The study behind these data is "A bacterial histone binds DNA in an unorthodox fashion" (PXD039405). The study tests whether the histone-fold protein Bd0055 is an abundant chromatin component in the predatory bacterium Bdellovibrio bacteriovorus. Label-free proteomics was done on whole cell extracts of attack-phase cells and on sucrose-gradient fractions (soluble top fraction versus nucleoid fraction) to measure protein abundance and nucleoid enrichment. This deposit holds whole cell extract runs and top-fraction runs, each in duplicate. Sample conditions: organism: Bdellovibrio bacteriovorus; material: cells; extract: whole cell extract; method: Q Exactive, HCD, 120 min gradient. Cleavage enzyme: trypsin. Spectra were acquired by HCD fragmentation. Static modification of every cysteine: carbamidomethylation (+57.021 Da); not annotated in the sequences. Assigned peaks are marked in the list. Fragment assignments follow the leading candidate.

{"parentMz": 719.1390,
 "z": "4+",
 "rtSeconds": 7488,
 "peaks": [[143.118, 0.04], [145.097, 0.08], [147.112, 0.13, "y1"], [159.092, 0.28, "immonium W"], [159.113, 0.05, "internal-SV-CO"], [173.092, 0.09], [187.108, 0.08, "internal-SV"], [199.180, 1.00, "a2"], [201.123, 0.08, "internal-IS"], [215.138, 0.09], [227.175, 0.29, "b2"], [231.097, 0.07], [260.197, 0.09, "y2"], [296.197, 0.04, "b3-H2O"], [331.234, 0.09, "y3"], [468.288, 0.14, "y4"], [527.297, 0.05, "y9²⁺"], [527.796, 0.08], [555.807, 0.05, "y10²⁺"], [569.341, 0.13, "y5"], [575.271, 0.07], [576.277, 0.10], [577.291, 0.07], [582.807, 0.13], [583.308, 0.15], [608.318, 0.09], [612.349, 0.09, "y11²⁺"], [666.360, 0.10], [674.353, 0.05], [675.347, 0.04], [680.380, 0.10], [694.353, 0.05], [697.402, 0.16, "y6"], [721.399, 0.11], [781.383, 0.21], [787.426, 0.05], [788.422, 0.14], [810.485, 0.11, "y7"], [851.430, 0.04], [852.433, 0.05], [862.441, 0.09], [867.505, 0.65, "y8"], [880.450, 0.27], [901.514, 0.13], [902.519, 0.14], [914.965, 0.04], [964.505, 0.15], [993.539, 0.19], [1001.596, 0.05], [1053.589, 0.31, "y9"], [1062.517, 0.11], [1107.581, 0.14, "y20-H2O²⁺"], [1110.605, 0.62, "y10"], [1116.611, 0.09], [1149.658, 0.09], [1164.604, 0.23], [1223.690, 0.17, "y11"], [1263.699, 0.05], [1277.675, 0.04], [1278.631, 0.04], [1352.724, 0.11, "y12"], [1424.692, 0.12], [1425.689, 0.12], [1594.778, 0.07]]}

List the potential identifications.
IISVTQHLDVLNGMELGWGIQTHAIK
Chance of being right: 0.99

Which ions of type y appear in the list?
y1, y2, y3, y4, y5, y6, y7, y8, y9, y10, y11 and y12.

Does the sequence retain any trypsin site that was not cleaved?
It has none.

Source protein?
Pyruvate kinase (B9G79_08650, A0A1Z3N867, Bdellovibrio bacteriovorus), residues 396 to 421.